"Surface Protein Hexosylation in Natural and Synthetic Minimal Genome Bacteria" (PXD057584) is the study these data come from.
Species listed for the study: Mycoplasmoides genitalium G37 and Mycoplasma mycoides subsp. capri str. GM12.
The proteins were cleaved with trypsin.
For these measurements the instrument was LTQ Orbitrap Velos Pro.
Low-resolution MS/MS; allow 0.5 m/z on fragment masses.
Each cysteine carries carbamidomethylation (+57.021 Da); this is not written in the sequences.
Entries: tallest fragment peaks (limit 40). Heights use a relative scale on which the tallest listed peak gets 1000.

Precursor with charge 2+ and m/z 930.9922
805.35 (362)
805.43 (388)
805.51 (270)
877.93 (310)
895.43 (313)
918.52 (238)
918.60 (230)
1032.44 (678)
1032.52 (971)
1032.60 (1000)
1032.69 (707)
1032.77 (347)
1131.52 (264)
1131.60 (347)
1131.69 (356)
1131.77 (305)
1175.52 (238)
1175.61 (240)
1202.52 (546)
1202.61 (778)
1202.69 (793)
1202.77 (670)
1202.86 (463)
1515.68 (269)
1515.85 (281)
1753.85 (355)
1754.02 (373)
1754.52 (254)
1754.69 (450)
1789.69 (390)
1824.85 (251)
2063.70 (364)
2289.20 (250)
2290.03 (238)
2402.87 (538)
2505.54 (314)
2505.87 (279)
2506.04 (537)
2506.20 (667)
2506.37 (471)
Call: LESETVAVNICAINSIK
Probability correct: 0.90
PTMs: only the fixed ones; Formula: C79H137N21O28S; Theoretical neutral mass: 1859.9663 Da; Intensity explained: 16%; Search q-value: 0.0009; Protein: Ribosome biogenesis GTPase A (ylqF, A0AAE2JSS3); Precursor neutral mass: 1859.970 Da
Peak identities:
805.35 (362) "unassigned"
805.43 (388) "y7"
805.51 (270) "unassigned"
877.93 (310) "unassigned"
895.43 (313) "unassigned"
918.52 (238) "y8"
918.60 (230) "unassigned"
1032.44 (678) "unassigned"
1032.52 (971) "unassigned"
1032.60 (1000) "y9"
1032.69 (707) "unassigned"
1032.77 (347) "unassigned"
1131.52 (264) "unassigned"
1131.60 (347) "unassigned"
1131.69 (356) "y10"
1131.77 (305) "unassigned"
1175.52 (238) "unassigned"
1175.61 (240) "unassigned"
1202.52 (546) "unassigned"
1202.61 (778) "unassigned"
1202.69 (793) "y11"
1202.77 (670) "unassigned"
1202.86 (463) "unassigned"
1515.68 (269) "unassigned"
1515.85 (281) "unassigned"
1753.85 (355) "unassigned"
1754.02 (373) "unassigned"
1754.52 (254) "unassigned"
1754.69 (450) "unassigned"
1789.69 (390) "unassigned"
1824.85 (251) "unassigned"
2063.70 (364) "unassigned"
2289.20 (250) "unassigned"
2290.03 (238) "unassigned"
2402.87 (538) "unassigned"
2505.54 (314) "unassigned"
2505.87 (279) "unassigned"
2506.04 (537) "unassigned"
2506.20 (667) "unassigned"
2506.37 (471) "unassigned"